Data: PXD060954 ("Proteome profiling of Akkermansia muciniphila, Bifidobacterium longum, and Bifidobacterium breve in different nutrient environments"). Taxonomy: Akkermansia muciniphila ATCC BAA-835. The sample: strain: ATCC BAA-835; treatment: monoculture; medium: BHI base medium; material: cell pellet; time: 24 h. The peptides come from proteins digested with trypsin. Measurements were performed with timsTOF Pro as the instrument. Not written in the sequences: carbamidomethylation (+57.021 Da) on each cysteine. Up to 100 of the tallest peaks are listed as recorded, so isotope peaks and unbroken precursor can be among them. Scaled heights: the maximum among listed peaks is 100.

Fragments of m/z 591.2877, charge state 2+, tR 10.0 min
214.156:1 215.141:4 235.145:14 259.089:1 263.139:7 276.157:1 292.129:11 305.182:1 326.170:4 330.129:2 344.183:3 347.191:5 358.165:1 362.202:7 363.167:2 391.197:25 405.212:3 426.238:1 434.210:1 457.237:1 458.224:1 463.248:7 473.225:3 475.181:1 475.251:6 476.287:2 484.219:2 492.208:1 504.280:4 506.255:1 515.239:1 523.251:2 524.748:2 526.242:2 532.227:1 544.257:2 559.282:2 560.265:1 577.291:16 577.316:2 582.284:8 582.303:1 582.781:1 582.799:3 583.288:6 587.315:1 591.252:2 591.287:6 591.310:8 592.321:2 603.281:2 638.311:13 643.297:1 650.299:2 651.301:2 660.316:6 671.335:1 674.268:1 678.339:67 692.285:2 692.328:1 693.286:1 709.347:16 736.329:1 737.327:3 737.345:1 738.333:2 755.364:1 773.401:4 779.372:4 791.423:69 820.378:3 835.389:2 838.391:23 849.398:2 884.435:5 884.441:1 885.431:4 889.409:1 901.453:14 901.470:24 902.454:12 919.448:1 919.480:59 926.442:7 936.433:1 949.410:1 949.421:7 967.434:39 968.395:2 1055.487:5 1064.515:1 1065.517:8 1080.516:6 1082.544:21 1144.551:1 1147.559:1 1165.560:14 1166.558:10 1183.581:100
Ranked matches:
#1 TLEEAYQAEK 0.99
Modified residues: none | Molecular formula: C51H80N12O20 | Calculated monoisotopic mass: 1180.5612 Da | Matched intensity: 21% | Protein: Band 7 protein (Amuc_0578, B2UPD8) | Position in protein: 273-282 | Protein's organism: Akkermansia muciniphila | Neutral mass: 1180.561 Da | Residues the ladder does not order: E9-K10
Annotated peaks: y2+ 276.157; y3+ 347.191; y4+ 475.251; y5+ 638.311; y6+ 709.347; y7+ 838.391; y8+ 967.434; y8++ 484.219; y9+ 1080.516; b2+ 215.141; b3+ 344.183; b4+ 473.225; b5+ 544.257; b7+ 835.389; y4-H2O+ 457.237; y4-NH3+ 458.224; y6-NH3+ 692.328; y7-H2O+ 820.378; y8-H2O+ 949.421; b3-H2O+ 326.170; b5-H2O+ 526.242; prec-H2O++ 582.284; prec++ 591.287; int. EEA 330.129; int. AYQ 363.167; int. EAYQ 492.208; prec-H2O++ 13C 582.781
Probably co-isolated: VYQITNTGGTK, 2+, precursor 591.31. Ions: b2+ 263.139; y3+ 305.182; y4+ 362.202; b3+ 391.197; y5+ 463.248; b4+ 504.280; y6+ 577.291; y7+ 678.339; y8+ 791.423; y9+ 919.480; y10+ 1082.544